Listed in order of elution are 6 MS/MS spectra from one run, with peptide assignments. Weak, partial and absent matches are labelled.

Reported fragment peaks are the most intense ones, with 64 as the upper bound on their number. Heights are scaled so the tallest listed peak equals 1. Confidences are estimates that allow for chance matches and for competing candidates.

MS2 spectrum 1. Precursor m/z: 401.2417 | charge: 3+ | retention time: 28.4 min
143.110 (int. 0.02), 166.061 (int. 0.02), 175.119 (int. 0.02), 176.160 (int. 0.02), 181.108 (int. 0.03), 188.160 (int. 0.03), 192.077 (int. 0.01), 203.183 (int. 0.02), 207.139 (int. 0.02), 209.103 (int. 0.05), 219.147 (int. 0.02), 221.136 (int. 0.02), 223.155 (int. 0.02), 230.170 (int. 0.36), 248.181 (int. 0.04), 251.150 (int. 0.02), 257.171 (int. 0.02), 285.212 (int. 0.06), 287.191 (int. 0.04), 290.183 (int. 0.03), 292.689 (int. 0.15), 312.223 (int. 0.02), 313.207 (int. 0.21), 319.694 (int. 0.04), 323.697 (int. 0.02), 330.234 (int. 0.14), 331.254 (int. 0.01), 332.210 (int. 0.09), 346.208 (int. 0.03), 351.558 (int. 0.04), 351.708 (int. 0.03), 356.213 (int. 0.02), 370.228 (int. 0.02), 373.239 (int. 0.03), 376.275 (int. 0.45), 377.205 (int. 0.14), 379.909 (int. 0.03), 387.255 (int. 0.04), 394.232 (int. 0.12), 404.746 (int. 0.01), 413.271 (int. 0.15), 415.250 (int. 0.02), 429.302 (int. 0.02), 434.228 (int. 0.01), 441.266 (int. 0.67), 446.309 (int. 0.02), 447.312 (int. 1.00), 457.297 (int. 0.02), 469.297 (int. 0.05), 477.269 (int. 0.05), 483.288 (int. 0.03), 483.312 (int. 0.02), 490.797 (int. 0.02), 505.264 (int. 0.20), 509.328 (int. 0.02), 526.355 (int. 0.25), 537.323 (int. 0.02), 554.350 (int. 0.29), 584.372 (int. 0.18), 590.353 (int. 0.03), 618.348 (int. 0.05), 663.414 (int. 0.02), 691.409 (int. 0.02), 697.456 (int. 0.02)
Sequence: no reliable match

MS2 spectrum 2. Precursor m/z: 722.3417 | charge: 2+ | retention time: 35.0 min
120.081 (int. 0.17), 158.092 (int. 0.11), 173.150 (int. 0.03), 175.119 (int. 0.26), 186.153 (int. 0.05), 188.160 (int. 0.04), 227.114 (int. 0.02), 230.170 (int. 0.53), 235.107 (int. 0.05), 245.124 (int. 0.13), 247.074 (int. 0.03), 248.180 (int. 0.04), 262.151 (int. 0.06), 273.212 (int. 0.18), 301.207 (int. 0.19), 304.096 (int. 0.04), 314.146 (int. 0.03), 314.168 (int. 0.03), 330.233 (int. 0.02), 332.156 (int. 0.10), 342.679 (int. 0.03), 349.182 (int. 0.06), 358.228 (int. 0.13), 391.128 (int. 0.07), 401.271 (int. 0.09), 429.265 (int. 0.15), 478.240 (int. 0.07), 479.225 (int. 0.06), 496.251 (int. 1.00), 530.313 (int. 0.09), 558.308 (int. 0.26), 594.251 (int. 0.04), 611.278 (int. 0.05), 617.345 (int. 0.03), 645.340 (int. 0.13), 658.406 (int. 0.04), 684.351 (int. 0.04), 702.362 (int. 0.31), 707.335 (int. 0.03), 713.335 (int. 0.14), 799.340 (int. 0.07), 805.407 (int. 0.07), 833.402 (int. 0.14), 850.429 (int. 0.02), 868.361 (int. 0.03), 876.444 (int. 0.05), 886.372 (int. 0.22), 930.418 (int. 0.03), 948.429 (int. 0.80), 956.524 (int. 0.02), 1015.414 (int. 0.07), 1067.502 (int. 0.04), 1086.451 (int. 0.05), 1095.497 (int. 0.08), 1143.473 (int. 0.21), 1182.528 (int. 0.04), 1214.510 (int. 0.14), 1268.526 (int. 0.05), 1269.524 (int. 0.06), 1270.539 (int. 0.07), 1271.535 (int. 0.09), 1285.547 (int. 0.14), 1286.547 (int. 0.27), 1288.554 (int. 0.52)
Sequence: [TMT6plex]-AGAESGMDFSSR
Certainty: 99%
Peak identities: 120.08 = imm F | 158.09 = y(1)-NH3 | 175.12 = y(1) | 230.17 = whole tag | 235.11 = FS internal | 245.12 = y(2)-NH3 | 247.07 = MD internal | 262.15 = y(2) | 273.21 = a(1) | 301.21 = b(1) | 304.10 = GMD internal | 330.23 = a(2) | 332.16 = y(3)-NH3 | 349.18 = y(3) | 358.23 = b(2) | 391.13 = SGMD internal | 401.27 = a(3) | 429.27 = b(3) | 478.24 = y(4)-H2O | 479.23 = y(4)-NH3 | 496.25 = y(4) | 530.31 = a(4) | 558.31 = b(4) | 594.25 = y(5)-NH3 | 611.28 = y(5) | 617.35 = a(5) | 645.34 = b(5) | 684.35 = b(6)-H2O | 702.36 = b(6) | 713.34 = parent-H2O^2 | 799.34 = y(7) | 805.41 = a(7) | 833.40 = b(7) | 868.36 = y(8)-H2O | 886.37 = y(8) | 930.42 = b(8)-H2O | 948.43 = b(8) | 1015.41 = y(9) | 1067.50 = a(9) | 1086.45 = y(10) | 1095.50 = b(9) | 1143.47 = y(11) | 1182.53 = b(10)

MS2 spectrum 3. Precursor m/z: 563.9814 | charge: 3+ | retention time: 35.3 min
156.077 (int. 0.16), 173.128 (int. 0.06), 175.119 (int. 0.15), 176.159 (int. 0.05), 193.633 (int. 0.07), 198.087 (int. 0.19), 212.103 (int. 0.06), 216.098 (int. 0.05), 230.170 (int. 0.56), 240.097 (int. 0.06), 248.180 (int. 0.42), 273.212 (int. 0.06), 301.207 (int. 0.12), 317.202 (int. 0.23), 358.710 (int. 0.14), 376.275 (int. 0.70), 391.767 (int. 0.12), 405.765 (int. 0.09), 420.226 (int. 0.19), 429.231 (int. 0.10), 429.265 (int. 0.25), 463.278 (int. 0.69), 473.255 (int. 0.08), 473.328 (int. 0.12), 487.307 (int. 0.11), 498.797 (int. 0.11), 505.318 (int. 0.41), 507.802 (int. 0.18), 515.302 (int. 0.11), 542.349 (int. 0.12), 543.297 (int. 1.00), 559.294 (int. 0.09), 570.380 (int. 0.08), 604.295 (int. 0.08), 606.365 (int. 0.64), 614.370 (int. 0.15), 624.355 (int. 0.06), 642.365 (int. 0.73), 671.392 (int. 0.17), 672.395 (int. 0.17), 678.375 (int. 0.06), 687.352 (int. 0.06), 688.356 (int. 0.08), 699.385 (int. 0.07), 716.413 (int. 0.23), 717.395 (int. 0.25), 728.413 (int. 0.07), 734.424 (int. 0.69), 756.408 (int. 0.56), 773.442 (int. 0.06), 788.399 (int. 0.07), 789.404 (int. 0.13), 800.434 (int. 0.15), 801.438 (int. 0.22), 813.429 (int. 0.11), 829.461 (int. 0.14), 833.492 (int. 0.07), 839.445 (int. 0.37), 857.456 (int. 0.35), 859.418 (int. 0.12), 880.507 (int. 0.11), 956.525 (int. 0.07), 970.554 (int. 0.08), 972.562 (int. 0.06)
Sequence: [TMT6plex]-SPEVNTVQTEK[TMT6plex]
Certainty: 90%
Species: Drosophila melanogaster
Peak identities: 198.09 = NT-H2O internal | 216.10 = NT internal | 230.17 = whole tag | 317.20 = b(1) | 358.71 = y(4)-H2O^2 | 376.28 = y(1) | 487.31 = y(2)-H2O | 505.32 = y(2) | 515.30 = a(3) | 543.30 = b(3) | 606.37 = y(3) | 614.37 = a(4) | 624.36 = b(4)-H2O | 642.37 = b(4) | 678.38 = y(10)-H2O^2 | 716.41 = y(4)-H2O | 717.40 = y(4)-NH3 | 728.41 = a(5) | 734.42 = y(4) | 756.41 = b(5) | 829.46 = a(6) | 833.49 = y(5) | 839.45 = b(6)-H2O | 857.46 = b(6) | 956.53 = b(7)
Probable second peptide in the scan: [TMT6plex]-AQLEEVTQQQQR [z=3] - 175.12 = y(1) | 429.27 = b(2) | 542.35 = b(3) | 559.29 = y(4) | 671.39 = b(4) | 687.35 = y(5) | 788.40 = y(6) | 800.43 = b(5)

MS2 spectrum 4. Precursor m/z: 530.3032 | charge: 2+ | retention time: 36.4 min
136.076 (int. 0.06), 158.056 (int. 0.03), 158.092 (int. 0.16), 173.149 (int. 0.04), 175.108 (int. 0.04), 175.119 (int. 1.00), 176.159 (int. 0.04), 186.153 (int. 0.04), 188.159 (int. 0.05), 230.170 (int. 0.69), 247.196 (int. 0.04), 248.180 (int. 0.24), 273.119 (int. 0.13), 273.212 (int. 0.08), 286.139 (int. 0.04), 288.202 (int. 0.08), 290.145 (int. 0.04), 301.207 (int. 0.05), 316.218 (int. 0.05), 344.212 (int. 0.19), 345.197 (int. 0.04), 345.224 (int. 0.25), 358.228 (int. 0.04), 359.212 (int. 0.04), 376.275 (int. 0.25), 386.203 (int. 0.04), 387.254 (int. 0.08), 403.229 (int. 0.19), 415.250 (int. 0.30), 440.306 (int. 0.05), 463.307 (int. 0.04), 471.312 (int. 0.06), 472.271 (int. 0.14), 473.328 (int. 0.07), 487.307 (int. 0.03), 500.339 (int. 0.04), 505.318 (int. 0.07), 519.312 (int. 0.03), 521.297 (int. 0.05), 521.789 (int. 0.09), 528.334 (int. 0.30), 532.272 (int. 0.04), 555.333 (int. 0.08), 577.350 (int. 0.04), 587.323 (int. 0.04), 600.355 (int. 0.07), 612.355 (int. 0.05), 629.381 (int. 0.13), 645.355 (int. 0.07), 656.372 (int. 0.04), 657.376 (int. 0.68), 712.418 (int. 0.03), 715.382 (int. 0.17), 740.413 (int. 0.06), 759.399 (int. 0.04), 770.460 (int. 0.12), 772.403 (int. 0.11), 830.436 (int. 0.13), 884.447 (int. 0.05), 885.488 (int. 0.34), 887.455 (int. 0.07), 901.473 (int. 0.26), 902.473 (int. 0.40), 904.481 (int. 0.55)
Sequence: [TMT6plex]-NALEIDR
Certainty: 85%
Species: Drosophila melanogaster
Peak identities: 158.09 = y(1)-NH3 | 175.12 = y(1) | 230.17 = whole tag | 273.12 = y(2)-NH3 | 290.15 = y(2) | 316.22 = a(1) | 344.21 = b(1) | 386.20 = y(3)-NH3 | 387.25 = a(2) | 403.23 = y(3) | 415.25 = b(2) | 500.34 = a(3) | 521.30 = parent-H2O^2 | 521.79 = parent-NH3^2 | 528.33 = b(3) | 532.27 = y(4) | 629.38 = a(4) | 645.36 = y(5) | 657.38 = b(4) | 770.46 = b(5) | 885.49 = b(6)

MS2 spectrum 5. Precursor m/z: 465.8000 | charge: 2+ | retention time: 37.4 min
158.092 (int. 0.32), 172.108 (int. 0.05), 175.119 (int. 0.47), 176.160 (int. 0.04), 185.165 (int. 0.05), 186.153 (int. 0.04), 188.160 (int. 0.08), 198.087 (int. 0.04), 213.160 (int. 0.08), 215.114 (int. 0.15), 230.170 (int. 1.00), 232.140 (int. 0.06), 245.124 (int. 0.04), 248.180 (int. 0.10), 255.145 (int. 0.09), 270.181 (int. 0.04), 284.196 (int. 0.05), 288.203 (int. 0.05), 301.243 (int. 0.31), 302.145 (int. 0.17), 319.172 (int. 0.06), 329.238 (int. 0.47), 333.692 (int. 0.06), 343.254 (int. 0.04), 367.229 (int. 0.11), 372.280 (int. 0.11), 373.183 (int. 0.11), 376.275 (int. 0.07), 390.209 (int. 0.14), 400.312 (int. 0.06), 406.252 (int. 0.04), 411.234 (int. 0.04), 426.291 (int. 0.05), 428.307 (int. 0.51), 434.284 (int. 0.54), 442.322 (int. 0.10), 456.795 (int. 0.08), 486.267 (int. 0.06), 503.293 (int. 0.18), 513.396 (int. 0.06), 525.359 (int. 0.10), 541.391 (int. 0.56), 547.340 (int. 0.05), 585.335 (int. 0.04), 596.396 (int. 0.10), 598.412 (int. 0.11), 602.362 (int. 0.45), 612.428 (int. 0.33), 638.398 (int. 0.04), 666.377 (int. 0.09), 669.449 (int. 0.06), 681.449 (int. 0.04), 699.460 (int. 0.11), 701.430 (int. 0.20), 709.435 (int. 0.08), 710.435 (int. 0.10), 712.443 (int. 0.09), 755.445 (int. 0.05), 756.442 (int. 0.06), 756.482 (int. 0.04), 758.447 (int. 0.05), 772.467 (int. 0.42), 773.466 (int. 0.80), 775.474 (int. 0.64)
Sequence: [TMT6plex]-VVLASGR
Certainty: 90%
Peak identities: 158.09 = y(1)-NH3 | 175.12 = y(1) | 185.17 = VL-CO internal | 213.16 = VL internal | 215.11 = y(2)-NH3 | 230.17 = whole tag | 232.14 = y(2) | 284.20 = VLA internal | 301.24 = a(1) | 302.15 = y(3)-NH3 | 319.17 = y(3) | 329.24 = b(1) | 373.18 = y(4)-NH3 | 390.21 = y(4) | 400.31 = a(2) | 428.31 = b(2) | 456.80 = parent-H2O^2 | 486.27 = y(5)-NH3 | 503.29 = y(5) | 513.40 = a(3) | 541.39 = b(3) | 585.34 = y(6)-NH3 | 602.36 = y(6) | 612.43 = b(4) | 681.45 = b(5)-H2O | 699.46 = b(5) | 756.48 = b(6)

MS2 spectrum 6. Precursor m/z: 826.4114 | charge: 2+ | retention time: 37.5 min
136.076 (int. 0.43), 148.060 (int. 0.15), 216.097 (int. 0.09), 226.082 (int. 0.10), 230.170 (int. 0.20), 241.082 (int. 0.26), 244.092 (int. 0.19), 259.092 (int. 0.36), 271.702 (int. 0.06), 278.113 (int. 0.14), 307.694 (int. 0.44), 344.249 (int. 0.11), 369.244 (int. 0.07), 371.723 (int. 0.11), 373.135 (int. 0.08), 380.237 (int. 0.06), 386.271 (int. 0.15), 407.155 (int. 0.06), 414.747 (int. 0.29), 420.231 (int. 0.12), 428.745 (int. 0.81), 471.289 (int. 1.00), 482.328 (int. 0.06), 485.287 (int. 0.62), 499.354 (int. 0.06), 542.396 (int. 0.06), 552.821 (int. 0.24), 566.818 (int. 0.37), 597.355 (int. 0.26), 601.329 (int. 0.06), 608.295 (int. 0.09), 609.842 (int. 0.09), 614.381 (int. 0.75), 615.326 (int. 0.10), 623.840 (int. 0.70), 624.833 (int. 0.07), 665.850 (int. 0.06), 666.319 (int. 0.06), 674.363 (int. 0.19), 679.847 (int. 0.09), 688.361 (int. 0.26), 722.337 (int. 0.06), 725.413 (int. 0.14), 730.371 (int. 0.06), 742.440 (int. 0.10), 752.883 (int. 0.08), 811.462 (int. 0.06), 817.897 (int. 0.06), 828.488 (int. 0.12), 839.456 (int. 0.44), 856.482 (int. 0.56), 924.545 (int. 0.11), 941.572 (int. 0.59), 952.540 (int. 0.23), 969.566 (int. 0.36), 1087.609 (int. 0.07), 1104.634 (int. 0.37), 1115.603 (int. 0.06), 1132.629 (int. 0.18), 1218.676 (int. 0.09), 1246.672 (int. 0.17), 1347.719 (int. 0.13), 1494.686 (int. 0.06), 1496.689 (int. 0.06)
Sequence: [TMT6plex]-RLDQNLYNEEE
Certainty: 99%
Species: Drosophila melanogaster
Peak identities: 136.08 = imm Y | 148.06 = y(1) | 216.10 = DQ-CO internal | 230.17 = whole tag | 244.09 = DQ internal | 259.09 = y(2)-H2O | 278.11 = YN internal | 373.14 = NEE internal | 386.27 = b(1) | 407.16 = YNE internal | 420.23 = b(5)-NH3^2 | 428.75 = b(5)^2 | 482.33 = b(2)-NH3 | 485.29 = b(6)^2 | 499.35 = b(2) | 566.82 = b(7)^2 | 597.36 = b(3)-NH3 | 614.38 = b(3) | 615.33 = b(8)-NH3^2 | 623.84 = b(8)^2 | 679.85 = b(9)-NH3^2 | 688.36 = b(9)^2 | 725.41 = b(4)-NH3 | 742.44 = b(4) | 752.88 = b(10)^2 | 817.90 = parent-NH3^2 | 828.49 = a(5) | 839.46 = b(5)-NH3 | 856.48 = b(5) | 941.57 = a(6) | 952.54 = b(6)-NH3 | 969.57 = b(6) | 1104.63 = a(7) | 1115.60 = b(7)-NH3 | 1132.63 = b(7) | 1218.68 = a(8) | 1246.67 = b(8)

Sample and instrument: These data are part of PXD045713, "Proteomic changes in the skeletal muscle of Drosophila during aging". Sample source (organism): Drosophila melanogaster. Sample details: run type: fraction series; strain: w1118; material: thorax (skeletal muscle), male; mixed conditions: age 1 week and 8 weeks; fraction: 6. Protease: trypsin. Measured on Orbitrap Fusion (HCD).